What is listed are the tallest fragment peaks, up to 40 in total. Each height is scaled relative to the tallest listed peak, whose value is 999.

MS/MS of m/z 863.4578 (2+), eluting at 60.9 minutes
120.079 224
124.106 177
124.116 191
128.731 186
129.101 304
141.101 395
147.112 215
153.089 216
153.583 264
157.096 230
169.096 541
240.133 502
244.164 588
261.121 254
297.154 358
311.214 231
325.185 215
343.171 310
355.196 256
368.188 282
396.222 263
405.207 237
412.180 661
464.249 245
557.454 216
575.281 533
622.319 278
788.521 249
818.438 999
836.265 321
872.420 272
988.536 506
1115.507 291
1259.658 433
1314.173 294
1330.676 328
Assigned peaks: 147.112 = y(1); 244.164 = y(2); 622.319 = y(5); 818.438 = y(7); 988.536 = y(9); 1259.658 = y(12); 1330.676 = y(13); 157.096 = b(2); 325.185 = b(4); 396.222 = b(5); 355.196 = y(3)-NH3; 129.101 = a(2); 240.133 = int APA; 297.154 = int GAPA; 412.180 = int PAAGD; 575.281 = int PVSYQ
Candidate peptides: {"VGAPAAGDVGLPVSYQPK": "99%"}
Elemental formula: C78H124N20O24
Protein's organism: Nitrospira moscoviensis

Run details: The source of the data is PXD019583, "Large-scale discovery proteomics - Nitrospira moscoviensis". Species sampled: Nitrospira moscoviensis. The sample: run type: fraction series; strain: M-1; genome: NZ_CP011801.1; material: cells; medium: NOB mineral salts medium with nitrite; setting: membrane bioreactor, steady state; extract: soluble protein fraction, high pH reversed-phase fractionated; fraction: high pH fraction 4. Protease used: trypsin. The mass spectrometer used for acquisition was Q Exactive.